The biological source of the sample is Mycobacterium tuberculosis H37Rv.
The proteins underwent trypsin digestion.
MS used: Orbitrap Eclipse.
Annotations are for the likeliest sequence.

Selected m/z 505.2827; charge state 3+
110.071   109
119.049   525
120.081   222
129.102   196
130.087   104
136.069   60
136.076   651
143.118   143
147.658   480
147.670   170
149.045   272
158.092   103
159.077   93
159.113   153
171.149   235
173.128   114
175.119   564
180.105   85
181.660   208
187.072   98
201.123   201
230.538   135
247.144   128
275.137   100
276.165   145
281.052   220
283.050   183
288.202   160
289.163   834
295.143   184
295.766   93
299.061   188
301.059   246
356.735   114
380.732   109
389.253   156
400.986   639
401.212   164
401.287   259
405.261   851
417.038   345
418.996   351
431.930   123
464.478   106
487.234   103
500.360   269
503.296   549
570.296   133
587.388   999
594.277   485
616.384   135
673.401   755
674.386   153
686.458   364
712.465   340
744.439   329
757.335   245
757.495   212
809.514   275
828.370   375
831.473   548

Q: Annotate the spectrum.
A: 158.092 [y1-NH3] | 171.149 [a2] | 175.119 [y1] | 276.165 [y2] | 389.253 [y3] | 503.296 [y4] | 570.296 [b6] | 616.384 [y5] | 673.401 [y6] | 744.439 [y7] | 831.473 [y8]

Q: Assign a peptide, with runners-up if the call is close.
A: VVDAQGLSAGLNLTR
Certainty: 99%

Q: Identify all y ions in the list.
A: y1, y2, y3, y4, y5, y6, y7 and y8.

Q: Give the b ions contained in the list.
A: b6.